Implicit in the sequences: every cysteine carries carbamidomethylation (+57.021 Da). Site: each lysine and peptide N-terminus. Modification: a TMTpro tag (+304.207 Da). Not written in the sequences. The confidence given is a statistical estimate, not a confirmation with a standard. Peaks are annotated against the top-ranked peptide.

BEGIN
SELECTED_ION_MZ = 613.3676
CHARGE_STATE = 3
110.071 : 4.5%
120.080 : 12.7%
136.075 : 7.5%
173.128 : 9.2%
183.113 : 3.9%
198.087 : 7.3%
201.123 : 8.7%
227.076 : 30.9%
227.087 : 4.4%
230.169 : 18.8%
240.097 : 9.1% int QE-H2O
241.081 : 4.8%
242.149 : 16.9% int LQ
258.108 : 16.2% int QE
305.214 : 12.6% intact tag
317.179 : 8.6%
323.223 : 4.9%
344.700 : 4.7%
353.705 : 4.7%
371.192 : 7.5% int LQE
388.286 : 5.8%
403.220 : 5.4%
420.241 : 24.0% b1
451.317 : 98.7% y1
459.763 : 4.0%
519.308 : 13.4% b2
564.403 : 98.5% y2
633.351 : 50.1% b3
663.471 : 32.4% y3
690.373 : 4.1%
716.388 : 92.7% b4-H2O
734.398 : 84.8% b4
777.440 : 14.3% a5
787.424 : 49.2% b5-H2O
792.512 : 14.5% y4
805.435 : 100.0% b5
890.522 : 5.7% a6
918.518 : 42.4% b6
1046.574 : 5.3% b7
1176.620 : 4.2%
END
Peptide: DVNTALQEVLK
Certainty: 0.99
Modified residues: only the fixed ones
Precursor error: +0.2 ppm
Matched intensity: 83%
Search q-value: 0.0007
Measured neutral mass: 1837.081 Da
Order not fixed by the main ion series: none

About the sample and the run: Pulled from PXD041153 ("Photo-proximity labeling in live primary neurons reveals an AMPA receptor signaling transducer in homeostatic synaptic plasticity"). The sample comes from Rattus norvegicus. Photo-proximity labeling with antibody-conjugated flavin photocatalysts was used in live primary rat neurons to biotinylate and recover proteins near the GluA1 subunit of AMPA receptors. Enriched proteins were quantified by TMT multiplexed proteomics to find interactors, leading to a calcium sensor involved in homeostatic plasticity. Sample details: material: primary neurons. The digestion used trypsin. The data come from Orbitrap Exploris 480. Fragments with a clear isotope pattern were recalculated as singly charged ions.